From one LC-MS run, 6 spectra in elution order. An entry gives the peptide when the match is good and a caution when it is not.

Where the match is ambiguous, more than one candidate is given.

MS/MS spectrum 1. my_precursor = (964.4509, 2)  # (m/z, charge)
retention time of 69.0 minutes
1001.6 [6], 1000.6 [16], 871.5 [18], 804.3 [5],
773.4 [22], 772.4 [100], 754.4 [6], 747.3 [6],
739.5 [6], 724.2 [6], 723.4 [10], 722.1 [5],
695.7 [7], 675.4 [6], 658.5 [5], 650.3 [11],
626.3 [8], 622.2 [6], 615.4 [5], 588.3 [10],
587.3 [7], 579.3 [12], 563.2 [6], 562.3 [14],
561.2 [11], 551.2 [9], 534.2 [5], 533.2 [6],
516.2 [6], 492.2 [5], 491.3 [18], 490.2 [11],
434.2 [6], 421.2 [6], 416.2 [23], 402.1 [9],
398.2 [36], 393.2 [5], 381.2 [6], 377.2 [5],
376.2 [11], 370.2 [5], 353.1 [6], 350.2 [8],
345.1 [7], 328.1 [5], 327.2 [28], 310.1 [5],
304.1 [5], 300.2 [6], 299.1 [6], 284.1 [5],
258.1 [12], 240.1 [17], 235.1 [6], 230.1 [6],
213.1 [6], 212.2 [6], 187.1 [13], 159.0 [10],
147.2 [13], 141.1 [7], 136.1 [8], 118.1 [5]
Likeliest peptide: N[+0.9840]AASAYADYEVPLAGSEAK, probability 99%
PTMs: deamidation on N1; Theoretical neutral mass: 1926.8847 Da; Mass error: +1.3 ppm; Order not fixed by the main ion series: N1-A2, D8-Y9, P12-L13, S16-A18
Fragment matches:
1001.6 [6] [y10 isotope], 1000.6 [16] [y10], 871.5 [18] [y9], 804.3 [5] [none],
773.4 [22] [y8 isotope], 772.4 [100] [y8], 754.4 [6] [y8-H2O], 747.3 [6] [b8-H2O],
739.5 [6] [none], 724.2 [6] [none], 723.4 [10] [none], 722.1 [5] [none],
695.7 [7] [none], 675.4 [6] [none], 658.5 [5] [none], 650.3 [11] [b7],
626.3 [8] [none], 622.2 [6] [a7], 615.4 [5] [none], 588.3 [10] [none],
587.3 [7] [none], 579.3 [12] [b6], 563.2 [6] [y6 isotope], 562.3 [14] [y6],
561.2 [11] [b6-H2O], 551.2 [9] [a6], 534.2 [5] [none], 533.2 [6] [none],
516.2 [6] [none], 492.2 [5] [y5 isotope], 491.3 [18] [y5], 490.2 [11] [none],
434.2 [6] [y4], 421.2 [6] [none], 416.2 [23] [b5], 402.1 [9] [none],
398.2 [36] [b5-H2O], 393.2 [5] [none], 381.2 [6] [none], 377.2 [5] [none],
376.2 [11] [none], 370.2 [5] [none], 353.1 [6] [none], 350.2 [8] [none],
345.1 [7] [b4], 328.1 [5] [none], 327.2 [28] [b4-H2O], 310.1 [5] [none],
304.1 [5] [none], 300.2 [6] [none], 299.1 [6] [none], 284.1 [5] [none],
258.1 [12] [b3], 240.1 [17] [b3-H2O], 235.1 [6] [none], 230.1 [6] [a3],
213.1 [6] [none], 212.2 [6] [none], 187.1 [13] [b2], 159.0 [10] [a2],
147.2 [13] [y1], 141.1 [7] [none], 136.1 [8] [imm Y], 118.1 [5] [none]

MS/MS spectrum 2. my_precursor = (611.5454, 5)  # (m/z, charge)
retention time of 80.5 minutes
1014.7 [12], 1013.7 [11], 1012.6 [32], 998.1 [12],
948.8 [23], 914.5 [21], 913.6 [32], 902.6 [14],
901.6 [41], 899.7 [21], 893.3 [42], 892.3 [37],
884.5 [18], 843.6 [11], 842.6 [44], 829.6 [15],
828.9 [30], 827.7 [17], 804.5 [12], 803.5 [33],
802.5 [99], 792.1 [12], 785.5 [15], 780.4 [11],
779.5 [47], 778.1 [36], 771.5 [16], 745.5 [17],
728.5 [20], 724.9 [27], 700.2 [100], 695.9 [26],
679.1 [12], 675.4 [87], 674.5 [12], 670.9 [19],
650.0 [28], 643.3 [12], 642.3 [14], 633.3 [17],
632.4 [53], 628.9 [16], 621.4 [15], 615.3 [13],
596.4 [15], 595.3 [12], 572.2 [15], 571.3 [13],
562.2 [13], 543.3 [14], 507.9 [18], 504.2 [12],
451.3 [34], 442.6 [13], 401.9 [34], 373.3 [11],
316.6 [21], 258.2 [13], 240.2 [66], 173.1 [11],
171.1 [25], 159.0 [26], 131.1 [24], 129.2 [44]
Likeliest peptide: GTVVTGRVETGIVKVGEEVEIVGIQE[+14.0157]SVR, probability 75% / GTVVTGRVETGIVKVGEEVEIVGIQESVR[+14.0157], probability 10%
The peaks do not settle the modification site.
Fragment matches under the best match:
1014.7 [12] [y9], 1013.7 [11] [none], 1012.6 [32] [none], 998.1 [12] [none],
948.8 [23] [none], 914.5 [21] [none], 913.6 [32] [none], 902.6 [14] [y8 isotope],
901.6 [41] [y8], 899.7 [21] [b9], 893.3 [42] [y16 2+], 892.3 [37] [none],
884.5 [18] [none], 843.6 [11] [none], 842.6 [44] [none], 829.6 [15] [none],
828.9 [30] [y15 2+], 827.7 [17] [none], 804.5 [12] [none], 803.5 [33] [y7 isotope],
802.5 [99] [y7], 792.1 [12] [none], 785.5 [15] [y7-NH3], 780.4 [11] [none],
779.5 [47] [y14 2+], 778.1 [36] [none], 771.5 [16] [none], 745.5 [17] [y6],
728.5 [20] [none], 724.9 [27] [none], 700.2 [100] [none], 695.9 [26] [none],
679.1 [12] [none], 675.4 [87] [none], 674.5 [12] [none], 670.9 [19] [none],
650.0 [28] [none], 643.3 [12] [none], 642.3 [14] [none], 633.3 [17] [y5 isotope],
632.4 [53] [y5], 628.9 [16] [y17 3+], 621.4 [15] [none], 615.3 [13] [y5-NH3],
596.4 [15] [none], 595.3 [12] [none], 572.2 [15] [none], 571.3 [13] [none],
562.2 [13] [none], 543.3 [14] [none], 507.9 [18] [y9 2+], 504.2 [12] [y4],
451.3 [34] [y8 2+], 442.6 [13] [none], 401.9 [34] [y7 2+], 373.3 [11] [y6 2+],
316.6 [21] [none], 258.2 [13] [b3], 240.2 [66] [b3-H2O], 173.1 [11] [none],
171.1 [25] [none], 159.0 [26] [b2], 131.1 [24] [a2], 129.2 [44] [none]

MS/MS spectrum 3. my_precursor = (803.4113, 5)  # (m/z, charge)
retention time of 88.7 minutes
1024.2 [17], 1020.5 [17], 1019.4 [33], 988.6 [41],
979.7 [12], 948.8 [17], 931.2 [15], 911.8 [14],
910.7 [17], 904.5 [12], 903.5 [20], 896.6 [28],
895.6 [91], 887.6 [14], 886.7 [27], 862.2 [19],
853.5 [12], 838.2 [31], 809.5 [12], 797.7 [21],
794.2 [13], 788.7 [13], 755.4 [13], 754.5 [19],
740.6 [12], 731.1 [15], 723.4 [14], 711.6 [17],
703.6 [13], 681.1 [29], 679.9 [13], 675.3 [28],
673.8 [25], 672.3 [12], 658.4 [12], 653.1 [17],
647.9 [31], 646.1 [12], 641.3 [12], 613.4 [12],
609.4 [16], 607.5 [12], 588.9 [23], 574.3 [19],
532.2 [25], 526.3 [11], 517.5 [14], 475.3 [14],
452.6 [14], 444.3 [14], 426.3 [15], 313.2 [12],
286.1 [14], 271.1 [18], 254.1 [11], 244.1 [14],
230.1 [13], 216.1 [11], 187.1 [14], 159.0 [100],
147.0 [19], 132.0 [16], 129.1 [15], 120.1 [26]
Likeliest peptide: NRPIKNLLILQGFSQDGAAWN[+0.9840]GGTIYNAEDGKTYSAK at M+1, probability 80%
Fragment matches:
1024.2 [17] [y19 2+], 1020.5 [17] [none], 1019.4 [33] [b19 2+], 988.6 [41] [y18 2+],
979.7 [12] [none], 948.8 [17] [none], 931.2 [15] [none], 911.8 [14] [none],
910.7 [17] [none], 904.5 [12] [none], 903.5 [20] [none], 896.6 [28] [none],
895.6 [91] [y17 2+], 887.6 [14] [none], 886.7 [27] [none], 862.2 [19] [b15 2+],
853.5 [12] [none], 838.2 [31] [y16 2+], 809.5 [12] [y15 2+], 797.7 [21] [none],
794.2 [13] [none], 788.7 [13] [none], 755.4 [13] [none], 754.5 [19] [y7 or b13 2+],
740.6 [12] [none], 731.1 [15] [none], 723.4 [14] [b6], 711.6 [17] [none],
703.6 [13] [none], 681.1 [29] [b12 2+], 679.9 [13] [none], 675.3 [28] [none],
673.8 [25] [none], 672.3 [12] [none], 658.4 [12] [none], 653.1 [17] [none],
647.9 [31] [none], 646.1 [12] [none], 641.3 [12] [none], 613.4 [12] [none],
609.4 [16] [b5], 607.5 [12] [none], 588.9 [23] [none], 574.3 [19] [none],
532.2 [25] [none], 526.3 [11] [none], 517.5 [14] [none], 475.3 [14] [b8 2+],
452.6 [14] [none], 444.3 [14] [none], 426.3 [15] [none], 313.2 [12] [none],
286.1 [14] [none], 271.1 [18] [b2], 254.1 [11] [b2-NH3], 244.1 [14] [none],
230.1 [13] [none], 216.1 [11] [none], 187.1 [14] [none], 159.0 [100] [imm W],
147.0 [19] [y1], 132.0 [16] [none], 129.1 [15] [y1-H2O], 120.1 [26] [imm F]

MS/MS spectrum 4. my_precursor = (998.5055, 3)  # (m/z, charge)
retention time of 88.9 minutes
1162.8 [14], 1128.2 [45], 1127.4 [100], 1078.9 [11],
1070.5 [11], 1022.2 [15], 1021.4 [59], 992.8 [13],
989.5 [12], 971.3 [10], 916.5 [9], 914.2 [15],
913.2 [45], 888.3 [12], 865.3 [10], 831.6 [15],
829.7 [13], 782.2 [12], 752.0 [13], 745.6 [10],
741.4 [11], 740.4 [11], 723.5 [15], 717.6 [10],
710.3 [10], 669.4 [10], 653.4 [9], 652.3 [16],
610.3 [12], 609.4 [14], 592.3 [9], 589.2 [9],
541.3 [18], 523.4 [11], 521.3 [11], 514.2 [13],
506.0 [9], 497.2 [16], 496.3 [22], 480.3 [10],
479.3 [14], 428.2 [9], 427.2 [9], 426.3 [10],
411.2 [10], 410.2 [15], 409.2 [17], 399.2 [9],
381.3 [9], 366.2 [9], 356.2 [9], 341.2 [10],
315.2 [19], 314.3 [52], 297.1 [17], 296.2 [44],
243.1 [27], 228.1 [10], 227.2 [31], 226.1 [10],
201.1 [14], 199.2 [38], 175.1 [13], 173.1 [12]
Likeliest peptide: LLSLNQAPDTDYVEQEAVNRELTFAR at M+1, probability 70% / LLSLNQAPDTDYVEQEAVN[+0.9840]RELTFAR, probability 10% / LLSLNQAPDTDYVEQ[+0.9840]EAVNRELTFAR, probability 10%
Fragment matches under the best match:
1162.8 [14] [y20 2+], 1128.2 [45] [none], 1127.4 [100] [y19 2+], 1078.9 [11] [y18 2+],
1070.5 [11] [none], 1022.2 [15] [none], 1021.4 [59] [y17 2+], 992.8 [13] [none],
989.5 [12] [y8-NH3], 971.3 [10] [none], 916.5 [9] [none], 914.2 [15] [none],
913.2 [45] [y15 2+], 888.3 [12] [none], 865.3 [10] [none], 831.6 [15] [y14 2+],
829.7 [13] [none], 782.2 [12] [y13 2+], 752.0 [13] [y19 3+], 745.6 [10] [none],
741.4 [11] [none], 740.4 [11] [b7], 723.5 [15] [none], 717.6 [10] [y12 2+],
710.3 [10] [none], 669.4 [10] [b6], 653.4 [9] [none], 652.3 [16] [b6-NH3],
610.3 [12] [none], 609.4 [14] [none], 592.3 [9] [none], 589.2 [9] [none],
541.3 [18] [b5], 523.4 [11] [b5-H2O], 521.3 [11] [none], 514.2 [13] [none],
506.0 [9] [none], 497.2 [16] [none], 496.3 [22] [none], 480.3 [10] [none],
479.3 [14] [none], 428.2 [9] [none], 427.2 [9] [none], 426.3 [10] [none],
411.2 [10] [none], 410.2 [15] [none], 409.2 [17] [b4-H2O], 399.2 [9] [none],
381.3 [9] [none], 366.2 [9] [none], 356.2 [9] [none], 341.2 [10] [none],
315.2 [19] [none], 314.3 [52] [b3], 297.1 [17] [none], 296.2 [44] [b3-H2O],
243.1 [27] [none], 228.1 [10] [none], 227.2 [31] [b2], 226.1 [10] [none],
201.1 [14] [none], 199.2 [38] [a2], 175.1 [13] [y1], 173.1 [12] [none]

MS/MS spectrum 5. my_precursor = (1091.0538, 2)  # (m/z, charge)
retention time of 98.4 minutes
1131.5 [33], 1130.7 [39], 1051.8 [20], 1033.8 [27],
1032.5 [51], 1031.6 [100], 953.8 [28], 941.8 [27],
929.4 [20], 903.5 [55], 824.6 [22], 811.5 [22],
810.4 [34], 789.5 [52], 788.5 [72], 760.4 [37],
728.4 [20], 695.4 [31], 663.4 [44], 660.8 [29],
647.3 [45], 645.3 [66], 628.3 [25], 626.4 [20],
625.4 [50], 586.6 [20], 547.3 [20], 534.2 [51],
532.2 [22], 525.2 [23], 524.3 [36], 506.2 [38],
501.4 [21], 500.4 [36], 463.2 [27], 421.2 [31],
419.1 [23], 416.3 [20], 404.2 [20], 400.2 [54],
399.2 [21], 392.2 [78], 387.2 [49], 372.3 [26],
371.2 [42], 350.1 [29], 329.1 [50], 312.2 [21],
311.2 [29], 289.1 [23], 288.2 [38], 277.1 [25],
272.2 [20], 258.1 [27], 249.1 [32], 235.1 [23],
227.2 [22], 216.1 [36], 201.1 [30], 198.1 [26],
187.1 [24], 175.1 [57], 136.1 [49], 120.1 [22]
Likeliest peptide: LYN[+0.9840]AAEFLQVQDYTHVLR, probability 98%
PTMs: deamidation on N3; Theoretical neutral mass: 2180.0902 Da; Mass error: +1.3 ppm; Order not fixed by the main ion series: L1-Y2, L8-Q9
Fragment matches:
1131.5 [33] [y9 isotope], 1130.7 [39] [y9], 1051.8 [20] [none], 1033.8 [27] [none],
1032.5 [51] [y8 isotope], 1031.6 [100] [y8], 953.8 [28] [none], 941.8 [27] [none],
929.4 [20] [none], 903.5 [55] [y7], 824.6 [22] [y13 2+], 811.5 [22] [b7 isotope],
810.4 [34] [b7], 789.5 [52] [none], 788.5 [72] [y6], 760.4 [37] [none],
728.4 [20] [none], 695.4 [31] [none], 663.4 [44] [b6], 660.8 [29] [none],
647.3 [45] [none], 645.3 [66] [b6-H2O], 628.3 [25] [none], 626.4 [20] [y5 isotope],
625.4 [50] [y5], 586.6 [20] [none], 547.3 [20] [none], 534.2 [51] [b5],
532.2 [22] [none], 525.2 [23] [none], 524.3 [36] [y4], 506.2 [38] [none],
501.4 [21] [none], 500.4 [36] [none], 463.2 [27] [b4], 421.2 [31] [none],
419.1 [23] [none], 416.3 [20] [none], 404.2 [20] [none], 400.2 [54] [none],
399.2 [21] [none], 392.2 [78] [b3], 387.2 [49] [y3], 372.3 [26] [none],
371.2 [42] [none], 350.1 [29] [none], 329.1 [50] [none], 312.2 [21] [none],
311.2 [29] [none], 289.1 [23] [none], 288.2 [38] [y2], 277.1 [25] [b2],
272.2 [20] [none], 258.1 [27] [none], 249.1 [32] [a2], 235.1 [23] [none],
227.2 [22] [none], 216.1 [36] [none], 201.1 [30] [none], 198.1 [26] [none],
187.1 [24] [none], 175.1 [57] [y1], 136.1 [49] [imm Y], 120.1 [22] [imm F]

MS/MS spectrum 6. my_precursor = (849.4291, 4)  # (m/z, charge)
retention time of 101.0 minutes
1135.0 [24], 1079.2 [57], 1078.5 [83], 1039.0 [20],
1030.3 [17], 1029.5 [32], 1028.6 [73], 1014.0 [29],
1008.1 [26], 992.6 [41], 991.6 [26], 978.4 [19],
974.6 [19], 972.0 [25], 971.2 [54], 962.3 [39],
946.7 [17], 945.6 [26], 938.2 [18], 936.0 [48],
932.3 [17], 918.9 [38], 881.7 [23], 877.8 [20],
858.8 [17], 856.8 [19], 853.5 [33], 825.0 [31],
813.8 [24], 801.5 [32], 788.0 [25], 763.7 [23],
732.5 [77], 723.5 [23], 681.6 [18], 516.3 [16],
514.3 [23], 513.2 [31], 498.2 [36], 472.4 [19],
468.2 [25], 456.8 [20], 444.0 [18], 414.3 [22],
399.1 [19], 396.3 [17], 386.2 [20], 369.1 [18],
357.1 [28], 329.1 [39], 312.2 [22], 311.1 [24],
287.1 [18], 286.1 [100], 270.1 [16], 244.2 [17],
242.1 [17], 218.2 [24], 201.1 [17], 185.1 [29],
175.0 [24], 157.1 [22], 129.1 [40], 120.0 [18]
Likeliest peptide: GDLAGVEGDNVVIVDGEEVRHELPFTAIEDAK at M+1, probability 90%
PTMs: none; Theoretical neutral mass: 3392.6736 Da; Order not fixed by the main ion series: G1-L3, E7-V12, G16-L23, P24-I28, E29-D30, A31-K32
Fragment matches:
1135.0 [24] [y20 2+], 1079.2 [57] [none], 1078.5 [83] [y19 2+], 1039.0 [20] [none],
1030.3 [17] [none], 1029.5 [32] [none], 1028.6 [73] [y18 2+], 1014.0 [29] [none],
1008.1 [26] [none], 992.6 [41] [none], 991.6 [26] [y9], 978.4 [19] [b28 3+],
974.6 [19] [none], 972.0 [25] [none], 971.2 [54] [y17 2+], 962.3 [39] [none],
946.7 [17] [none], 945.6 [26] [none], 938.2 [18] [none], 936.0 [48] [none],
932.3 [17] [none], 918.9 [38] [none], 881.7 [23] [none], 877.8 [20] [none],
858.8 [17] [none], 856.8 [19] [none], 853.5 [33] [none], 825.0 [31] [none],
813.8 [24] [none], 801.5 [32] [none], 788.0 [25] [none], 763.7 [23] [none],
732.5 [77] [none], 723.5 [23] [none], 681.6 [18] [none], 516.3 [16] [none],
514.3 [23] [none], 513.2 [31] [b6], 498.2 [36] [none], 472.4 [19] [none],
468.2 [25] [none], 456.8 [20] [none], 444.0 [18] [none], 414.3 [22] [b5],
399.1 [19] [none], 396.3 [17] [none], 386.2 [20] [a5], 369.1 [18] [none],
357.1 [28] [b4], 329.1 [39] [none], 312.2 [22] [none], 311.1 [24] [none],
287.1 [18] [none], 286.1 [100] [b3], 270.1 [16] [none], 244.2 [17] [none],
242.1 [17] [none], 218.2 [24] [y2], 201.1 [17] [y2-NH3], 185.1 [29] [none],
175.0 [24] [none], 157.1 [22] [none], 129.1 [40] [y1-H2O], 120.0 [18] [imm F]

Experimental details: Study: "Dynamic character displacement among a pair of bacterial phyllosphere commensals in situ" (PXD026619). The study's record names Rhizobium sp. Leaf68 and Sphingomonas sp. Leaf257. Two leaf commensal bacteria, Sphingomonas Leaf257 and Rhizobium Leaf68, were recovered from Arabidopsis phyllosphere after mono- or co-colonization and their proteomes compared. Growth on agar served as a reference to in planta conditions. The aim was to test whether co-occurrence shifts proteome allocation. The peptides result from digestion with trypsin. Instrument and fragmentation method: Orbitrap Fusion, HCD. Fragments were measured at unit resolution, so match them within 0.5 m/z.